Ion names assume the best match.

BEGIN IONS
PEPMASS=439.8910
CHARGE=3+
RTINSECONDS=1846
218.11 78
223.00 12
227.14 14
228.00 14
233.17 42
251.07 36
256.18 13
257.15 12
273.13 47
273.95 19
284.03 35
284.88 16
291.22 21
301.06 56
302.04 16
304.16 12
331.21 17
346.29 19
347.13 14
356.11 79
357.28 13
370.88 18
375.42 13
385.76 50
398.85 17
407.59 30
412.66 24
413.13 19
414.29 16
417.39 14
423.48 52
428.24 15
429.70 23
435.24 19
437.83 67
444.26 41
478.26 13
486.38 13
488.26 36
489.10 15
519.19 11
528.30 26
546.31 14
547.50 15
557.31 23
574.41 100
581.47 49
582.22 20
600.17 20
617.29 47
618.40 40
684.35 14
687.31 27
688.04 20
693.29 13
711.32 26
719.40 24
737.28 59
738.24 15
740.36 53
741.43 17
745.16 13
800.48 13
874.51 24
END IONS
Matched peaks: 218.11 is y2 +AK | 331.21 is y3 +I | 444.26 is y4 +L | 581.47 is y5 +H | 291.22 is y5^2+ | 423.48 is y7^2+ +TY | 385.76 is y10^3+ +HGD | 301.06 is b2 +YH | 574.41 is b5 +GDT | 737.28 is b6 +Y | 437.83 is b7^2+ +H | 273.13 is a2 | 738.24 is b6 M+1
Peptide call: YHGDTYHLIAK
Certainty: 99%
Precursor error: -0.1 ppm | Cleavages seen: 8 of 10 | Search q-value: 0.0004 | Precursor neutral mass: 1316.651 Da

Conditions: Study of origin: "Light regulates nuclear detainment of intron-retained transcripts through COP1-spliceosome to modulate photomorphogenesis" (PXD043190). Organism(s): Arabidopsis thaliana. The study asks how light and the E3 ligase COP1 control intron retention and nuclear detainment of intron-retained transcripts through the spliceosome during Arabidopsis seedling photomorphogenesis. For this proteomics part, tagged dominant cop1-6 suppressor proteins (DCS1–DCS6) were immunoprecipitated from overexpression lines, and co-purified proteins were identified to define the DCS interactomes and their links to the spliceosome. Recorded for this sample: genotype: DCS6 overexpression (YFP tag); treatment: immunoprecipitation bait DCS6 (YFP tag). Digestion was done with trypsin. Data were collected with HCD fragmentation on Orbitrap Fusion. The fragment scans are low resolution (about ±0.5 m/z).